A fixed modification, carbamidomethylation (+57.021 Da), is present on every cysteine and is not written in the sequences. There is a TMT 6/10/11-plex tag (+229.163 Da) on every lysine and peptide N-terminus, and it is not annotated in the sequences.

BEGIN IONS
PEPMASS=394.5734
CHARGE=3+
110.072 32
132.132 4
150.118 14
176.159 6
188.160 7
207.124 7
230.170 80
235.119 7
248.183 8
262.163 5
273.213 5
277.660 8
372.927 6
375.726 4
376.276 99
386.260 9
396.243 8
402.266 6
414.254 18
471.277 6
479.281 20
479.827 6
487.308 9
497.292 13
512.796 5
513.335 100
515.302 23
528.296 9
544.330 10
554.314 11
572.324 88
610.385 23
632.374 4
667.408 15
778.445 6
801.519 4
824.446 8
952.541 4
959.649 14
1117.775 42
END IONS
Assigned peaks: {"110.072": "imm H", "207.124": "int PH-CO", "230.170": "cleaved tag", "235.119": "int PH", "375.726": "y5-H2O^2", "376.276": "y1", "386.260": "a2", "396.243": "b2-H2O", "414.254": "b2", "487.308": "a3", "497.292": "b3-H2O", "513.335": "y2", "515.302": "b3", "544.330": "a4", "554.314": "b4-H2O", "572.324": "b4", "610.385": "y3", "667.408": "y4"}
Matches:
1. PSTGPHK (very strong)
Modified residues: only the fixed ones
Chemical formula: C47[13C]8H90N12[15N]2O14
Calculated monoisotopic mass: 1180.6970 Da
Observed mass: 1180.698 Da
Residues whose order the peaks leave open: P1-S2

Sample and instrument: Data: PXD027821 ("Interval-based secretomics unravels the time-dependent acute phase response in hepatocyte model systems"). Sample from Homo sapiens. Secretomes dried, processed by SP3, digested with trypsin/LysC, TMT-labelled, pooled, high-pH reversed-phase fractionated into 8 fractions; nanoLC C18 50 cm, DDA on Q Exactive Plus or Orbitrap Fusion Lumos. Conditions of this sample: material: secretome (cell culture supernatant). Protease for the digest: trypsin.